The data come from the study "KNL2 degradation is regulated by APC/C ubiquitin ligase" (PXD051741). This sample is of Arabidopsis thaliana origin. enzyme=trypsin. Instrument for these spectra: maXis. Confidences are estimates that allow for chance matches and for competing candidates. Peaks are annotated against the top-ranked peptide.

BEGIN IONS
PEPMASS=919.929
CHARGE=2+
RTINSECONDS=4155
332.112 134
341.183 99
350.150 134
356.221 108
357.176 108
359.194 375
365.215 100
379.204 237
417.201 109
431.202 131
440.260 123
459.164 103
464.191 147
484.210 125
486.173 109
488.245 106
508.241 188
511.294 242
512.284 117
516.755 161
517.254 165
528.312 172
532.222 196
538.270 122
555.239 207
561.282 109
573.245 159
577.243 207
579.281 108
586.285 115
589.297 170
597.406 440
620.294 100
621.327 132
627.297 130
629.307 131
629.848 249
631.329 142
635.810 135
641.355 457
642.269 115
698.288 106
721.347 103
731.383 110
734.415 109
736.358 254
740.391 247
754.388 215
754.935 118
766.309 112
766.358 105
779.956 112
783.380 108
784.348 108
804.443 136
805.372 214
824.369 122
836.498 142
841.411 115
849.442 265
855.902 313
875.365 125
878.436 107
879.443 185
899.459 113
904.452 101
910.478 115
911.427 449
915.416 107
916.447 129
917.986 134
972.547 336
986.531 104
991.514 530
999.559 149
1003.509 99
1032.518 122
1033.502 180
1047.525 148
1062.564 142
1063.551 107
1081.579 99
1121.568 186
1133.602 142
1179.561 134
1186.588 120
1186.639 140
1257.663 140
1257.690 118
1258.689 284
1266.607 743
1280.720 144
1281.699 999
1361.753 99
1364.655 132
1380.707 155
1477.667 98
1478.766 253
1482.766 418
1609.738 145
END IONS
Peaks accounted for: {"y3": 379.204, "y4": 508.241, "y5": 621.327, "y6": 734.415, "y8": 991.514, "y10": 1179.561, "y11": 1266.607, "y14": 1609.738, "y14(2+)": 805.372, "y15(2+)": 855.902, "b6": 573.245, "y13-17": 1477.667, "b6-18": 555.239, "b7-18": 642.269, "parent-17(2+)": 911.427}
Interpretation: GATN(+0.98)DISGMEQILETMK (secure)
Modified residues: deamidation on N4
Chemical formula: C75H127N19O30S2
Calculated mass: 1837.8438 Da
Intensity explained: 21%
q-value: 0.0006